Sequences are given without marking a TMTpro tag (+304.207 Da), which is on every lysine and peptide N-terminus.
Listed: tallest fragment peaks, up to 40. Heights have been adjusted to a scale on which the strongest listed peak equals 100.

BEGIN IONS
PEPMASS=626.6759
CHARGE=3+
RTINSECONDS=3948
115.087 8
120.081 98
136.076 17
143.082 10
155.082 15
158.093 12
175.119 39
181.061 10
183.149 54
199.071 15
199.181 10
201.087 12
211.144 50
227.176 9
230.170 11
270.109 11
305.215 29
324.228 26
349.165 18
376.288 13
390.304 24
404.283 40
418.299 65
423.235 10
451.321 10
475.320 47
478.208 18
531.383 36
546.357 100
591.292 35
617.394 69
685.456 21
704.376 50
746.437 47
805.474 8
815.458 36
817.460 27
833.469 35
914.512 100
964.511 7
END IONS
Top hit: VAAAESMPLLLECAR, 99%
Chemical formula: C75[13C]7H141N19[15N]2O24S2
Bonds covered: 13 of 14
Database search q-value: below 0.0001
Protein match: Importin-5 (IPO5, O00410)
Location: 721-735
Measured neutral mass: 1877.006 Da
Explained peaks: 115.09 = internal AA-CO, 143.08 = internal AA, 158.09 = y1-NH3, 175.12 = y1, 183.15 = internal PL-CO, 199.18 = internal LL-CO, 201.09 = internal AE, 211.14 = internal PL, 227.18 = internal LL, 305.22 = tag ion, 324.23 = internal PLL, 349.17 = y3, 376.29 = a1, 404.28 = b1, 475.32 = b2, 478.21 = y4, 546.36 = b3, 591.29 = y5, 617.39 = b4, 704.38 = y6, 746.44 = b5, 805.47 = a6, 815.46 = b6-H2O, 817.46 = y7, 833.47 = b6, 914.51 = y8, 964.51 = b7

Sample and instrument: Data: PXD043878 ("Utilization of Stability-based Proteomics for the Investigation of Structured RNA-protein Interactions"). In terms of species, the sample is from Homo sapiens. The sample: strain: LNCaP; material: nuclear lysate. Proteolysis: trypsin. The spectra come from Orbitrap Exploris 480, and fragmentation was by HCD.